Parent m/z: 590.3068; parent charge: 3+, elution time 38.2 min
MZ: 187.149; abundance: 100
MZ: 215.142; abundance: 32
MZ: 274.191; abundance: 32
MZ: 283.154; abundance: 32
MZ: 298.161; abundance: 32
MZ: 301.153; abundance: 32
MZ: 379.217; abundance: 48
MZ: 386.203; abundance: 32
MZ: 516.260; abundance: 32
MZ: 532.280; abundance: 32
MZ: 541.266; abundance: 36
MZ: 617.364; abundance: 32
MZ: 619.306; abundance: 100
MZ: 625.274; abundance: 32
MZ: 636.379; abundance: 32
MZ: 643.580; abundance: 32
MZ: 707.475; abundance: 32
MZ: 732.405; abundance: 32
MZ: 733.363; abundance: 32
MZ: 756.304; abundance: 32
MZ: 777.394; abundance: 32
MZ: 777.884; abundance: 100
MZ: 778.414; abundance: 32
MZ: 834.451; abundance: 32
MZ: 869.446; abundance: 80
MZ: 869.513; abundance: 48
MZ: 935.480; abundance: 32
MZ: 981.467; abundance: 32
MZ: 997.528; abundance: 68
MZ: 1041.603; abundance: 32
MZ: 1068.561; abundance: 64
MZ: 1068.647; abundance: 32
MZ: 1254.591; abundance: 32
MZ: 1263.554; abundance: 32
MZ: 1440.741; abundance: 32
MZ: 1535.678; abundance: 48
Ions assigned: {"187.15": "a(2)", "619.31": "y(5)", "777.88": "y(13)^2+", "869.45": "y(7)", "997.53": "y(8)", "1068.56": "y(9)", "379.22": "internal QHL", "732.41": "y(6)", "215.14": "b(2)", "274.19": "y(2)", "301.15": "y(5)-H2O^2+", "386.20": "y(3)-NH3", "532.28": "y(4)", "834.45": "y(14)^2+", "1254.59": "y(10)", "1440.74": "y(12)"}
Possible peptides:
1. TLNSVWAQHLSEEVR [99%]
Modifications: none
Calculated mass: 1767.8904 Da
Share of listed intensity explained: 56%
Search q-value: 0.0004
Precursor neutral mass: 1767.899 Da
Order not fixed by the main ion series: S4-V5, V14-R15

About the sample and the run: Organisms in this study: Arabidopsis thaliana and Zea mays. The proteins underwent trypsin digestion. The mass spectrometer was TripleTOF 5600.